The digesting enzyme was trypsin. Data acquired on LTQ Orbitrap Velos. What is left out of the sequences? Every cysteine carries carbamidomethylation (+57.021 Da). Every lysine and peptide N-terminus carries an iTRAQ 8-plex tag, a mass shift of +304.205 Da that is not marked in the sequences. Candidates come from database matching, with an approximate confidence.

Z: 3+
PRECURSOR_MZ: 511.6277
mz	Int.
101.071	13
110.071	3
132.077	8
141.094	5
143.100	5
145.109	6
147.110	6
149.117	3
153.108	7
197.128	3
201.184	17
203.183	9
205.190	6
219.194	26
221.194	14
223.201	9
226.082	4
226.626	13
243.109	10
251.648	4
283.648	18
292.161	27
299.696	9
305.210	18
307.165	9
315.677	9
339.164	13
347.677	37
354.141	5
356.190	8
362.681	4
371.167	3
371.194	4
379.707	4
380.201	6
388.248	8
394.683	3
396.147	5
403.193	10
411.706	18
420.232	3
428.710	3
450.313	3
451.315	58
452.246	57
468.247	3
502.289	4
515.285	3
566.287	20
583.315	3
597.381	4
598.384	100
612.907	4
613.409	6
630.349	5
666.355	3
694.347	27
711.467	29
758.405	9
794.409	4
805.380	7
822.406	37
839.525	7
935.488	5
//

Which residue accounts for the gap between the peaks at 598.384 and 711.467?
The difference is 113.083, which corresponds to leucine or isoleucine (L/I), residue mass 113.084.

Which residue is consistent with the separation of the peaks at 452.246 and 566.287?
The separation is 114.041, consistent with asparagine (N) at residue mass 114.043.

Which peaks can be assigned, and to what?
mz,ion
451.32,y1
598.38,y2
299.70,y2++
711.47,y3
839.53,y4
452.25,b1
566.29,b2
694.35,b3
822.41,b4
935.49,b5
502.29,b2-CH4SO
630.35,b3-CH4SO
758.41,b4-CH4SO
805.38,b4-NH3
666.36,a3
794.41,a4
243.11,NQ internal
371.17,NQQ internal
101.07,immonium Q
305.21,whole tag

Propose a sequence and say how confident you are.
M[Oxidation]NQQIFK (99%)

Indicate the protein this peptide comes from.
Uncharacterized protein (PTTT1_LOCUS40910, A0A8J9STI4), residues 9 to 15.